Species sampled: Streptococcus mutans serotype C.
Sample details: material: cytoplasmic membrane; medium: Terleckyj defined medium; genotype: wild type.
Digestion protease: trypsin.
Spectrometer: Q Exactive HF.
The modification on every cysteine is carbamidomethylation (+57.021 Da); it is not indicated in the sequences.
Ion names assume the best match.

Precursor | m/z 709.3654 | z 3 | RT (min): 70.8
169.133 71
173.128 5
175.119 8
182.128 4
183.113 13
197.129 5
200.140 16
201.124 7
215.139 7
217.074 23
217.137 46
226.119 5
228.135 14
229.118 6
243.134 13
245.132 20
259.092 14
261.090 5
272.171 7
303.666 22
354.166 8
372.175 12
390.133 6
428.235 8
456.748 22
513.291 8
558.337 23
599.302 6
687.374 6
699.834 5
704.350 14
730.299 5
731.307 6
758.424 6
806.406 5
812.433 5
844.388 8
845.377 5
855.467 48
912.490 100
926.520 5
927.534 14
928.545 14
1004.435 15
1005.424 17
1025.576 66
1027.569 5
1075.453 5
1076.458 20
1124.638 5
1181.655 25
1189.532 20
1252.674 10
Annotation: 912.490 = y9, 1025.576 = y10, 855.467 = y8, 217.137 = a2, 1181.655 = y12, 558.337 = y5, 456.748 = y9²⁺, 245.132 = b2, 228.135 = internal AGV, 259.092 = internal EE, 243.134 = internal EL, 372.175 = internal EEL, 354.166 = internal EEL-H2O, 513.291 = y10²⁺, 428.235 = y8²⁺, 175.119 = y1, 215.139 = internal EL-CO, 272.171 = y2, 687.374 = y6, 390.133 = internal MEE, 758.424 = y7, 226.119 = internal GPA, 1124.638 = y11, 812.433 = y16²⁺, 261.090 = internal ME
Ranked matches:
* LMEELEEAGVIGPAEGTKPR, probability 99%
Modifications: none | Explained intensity: 58% | Bonds covered: 12 of 19 | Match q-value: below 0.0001 | Protein: DNA translocase FtsK (ftsK, Q8DSX7) | Taxon: Streptococcus mutans | Measured neutral mass: 2125.074 Da | Order not fixed by the main ion series: L1-M2, L5-A8, G16-K18